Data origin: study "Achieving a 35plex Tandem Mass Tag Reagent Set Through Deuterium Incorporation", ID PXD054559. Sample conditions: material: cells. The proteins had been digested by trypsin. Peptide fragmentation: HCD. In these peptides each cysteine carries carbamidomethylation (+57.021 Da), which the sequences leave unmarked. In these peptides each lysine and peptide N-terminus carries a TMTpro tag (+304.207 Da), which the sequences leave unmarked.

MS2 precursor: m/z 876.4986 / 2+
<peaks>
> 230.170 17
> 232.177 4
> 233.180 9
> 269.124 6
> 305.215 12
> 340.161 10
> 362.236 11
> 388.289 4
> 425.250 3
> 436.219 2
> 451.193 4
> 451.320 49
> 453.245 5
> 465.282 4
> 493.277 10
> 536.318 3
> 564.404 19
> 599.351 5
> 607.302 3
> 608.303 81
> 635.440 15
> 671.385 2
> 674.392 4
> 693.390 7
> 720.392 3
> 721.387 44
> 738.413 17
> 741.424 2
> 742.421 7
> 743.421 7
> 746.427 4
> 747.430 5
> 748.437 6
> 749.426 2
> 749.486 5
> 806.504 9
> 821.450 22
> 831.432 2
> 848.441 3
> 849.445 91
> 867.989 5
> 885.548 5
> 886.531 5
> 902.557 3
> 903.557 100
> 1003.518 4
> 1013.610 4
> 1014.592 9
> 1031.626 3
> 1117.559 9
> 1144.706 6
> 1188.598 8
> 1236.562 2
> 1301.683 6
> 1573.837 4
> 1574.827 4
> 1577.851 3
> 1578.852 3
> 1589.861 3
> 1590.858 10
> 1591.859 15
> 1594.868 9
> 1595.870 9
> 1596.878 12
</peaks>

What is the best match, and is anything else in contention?
GMDLQPGNALK [0.99]

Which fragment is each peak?
903.56: y6, 849.45: b5, 608.30: b3, 451.32: y1, 721.39: b4, 821.45: a5, 564.40: y2, 635.44: y3, 305.22: intact tag, 362.24: b1, 340.16: int. PGNA, 493.28: b2, 1014.59: y7-NH3, 1117.56: b8, 806.50: y5, 1188.60: b9, 693.39: a4, 269.12: int. PGN, 1301.68: b10, 1144.71: y8, 886.53: y6-NH3, 749.49: y4, 867.99: precursor-NH3++, 453.25: int. PGNAL, 465.28: a2, 1003.52: b7, 1031.63: y7, 831.43: b5-H2O

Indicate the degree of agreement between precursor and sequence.
The theoretical value, m/z 876.5021, yields a relative error of -4.0 ppm.

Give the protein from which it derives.
Leucine-rich repeat-containing protein 47 (LRRC47, Q8N1G4), residues 343 to 353.

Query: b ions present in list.
b1, b2, b3, b4, b5, b7, b8, b9 and b10.